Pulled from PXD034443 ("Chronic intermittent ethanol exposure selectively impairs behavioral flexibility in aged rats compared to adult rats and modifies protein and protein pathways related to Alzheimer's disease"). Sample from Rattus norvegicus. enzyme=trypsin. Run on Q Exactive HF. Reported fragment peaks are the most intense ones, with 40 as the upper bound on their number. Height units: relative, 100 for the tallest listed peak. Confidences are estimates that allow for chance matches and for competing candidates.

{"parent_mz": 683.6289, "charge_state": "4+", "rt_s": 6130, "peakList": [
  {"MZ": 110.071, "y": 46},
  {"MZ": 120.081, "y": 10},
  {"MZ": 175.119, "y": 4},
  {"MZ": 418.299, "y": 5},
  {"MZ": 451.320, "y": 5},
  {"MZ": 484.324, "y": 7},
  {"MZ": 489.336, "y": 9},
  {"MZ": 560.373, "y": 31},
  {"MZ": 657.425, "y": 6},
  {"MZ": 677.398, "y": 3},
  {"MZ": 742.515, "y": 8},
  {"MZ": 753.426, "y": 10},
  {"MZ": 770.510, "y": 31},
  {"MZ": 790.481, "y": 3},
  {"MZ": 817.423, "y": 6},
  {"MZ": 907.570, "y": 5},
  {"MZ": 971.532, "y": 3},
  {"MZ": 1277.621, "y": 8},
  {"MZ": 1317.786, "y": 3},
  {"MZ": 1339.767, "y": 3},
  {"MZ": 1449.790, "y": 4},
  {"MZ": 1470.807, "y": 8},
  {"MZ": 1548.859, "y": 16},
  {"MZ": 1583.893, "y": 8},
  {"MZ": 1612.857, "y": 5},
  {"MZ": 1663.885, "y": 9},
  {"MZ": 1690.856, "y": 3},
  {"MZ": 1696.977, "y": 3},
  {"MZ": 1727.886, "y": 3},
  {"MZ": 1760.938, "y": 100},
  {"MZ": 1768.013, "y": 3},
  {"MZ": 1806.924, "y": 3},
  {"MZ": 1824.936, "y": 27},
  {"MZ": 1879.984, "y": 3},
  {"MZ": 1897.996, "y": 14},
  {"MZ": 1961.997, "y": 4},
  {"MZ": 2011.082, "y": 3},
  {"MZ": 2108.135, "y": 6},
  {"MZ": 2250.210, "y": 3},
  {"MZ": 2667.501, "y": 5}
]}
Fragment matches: 175.119 -> y1+ +R; 817.423 -> y7+; 1727.886 -> y15+; 1824.936 -> y16+ +P; 1961.997 -> y17+ +H; 418.299 -> b1+ +[TMTpro]-L; 489.336 -> b2+ +A; 560.373 -> b3+ +A; 657.425 -> b4+ +P; 770.510 -> b5+ +I; 907.570 -> b6+ +H; 1339.767 -> b10+; 1470.807 -> b11+ +M; 1583.893 -> b12+ +L; 1696.977 -> b13+ +I; 1768.013 -> b14+ +A; 484.324 -> y4-CH4SO+; 753.426 -> y7-CH4SO+; 971.532 -> y9-CH4SO+; 1663.885 -> y15-CH4SO+; 1760.938 -> y16-CH4SO+; 1806.924 -> y16-H2O+; 1897.996 -> y17-CH4SO+; 2011.082 -> y18-CH4SO+; 2108.135 -> y19-CH4SO+; 2250.210 -> y21-CH4SO+; 742.515 -> a5+; 110.071 -> immonium H; 120.081 -> immonium F
Hits:
- [TMTpro]-LAAPIHPDVVMLIAFPGDILM[Oxidation]R with a sodium ion in place of a proton (+21.982 Da) (unlocalised) [50%]
- [TMTpro]-LAAPIHPDVVMLIAFP[Oxidation]GDILMR with a sodium ion in place of a proton (+21.982 Da) (unlocalised) [40%]
The site of the modification is ambiguous.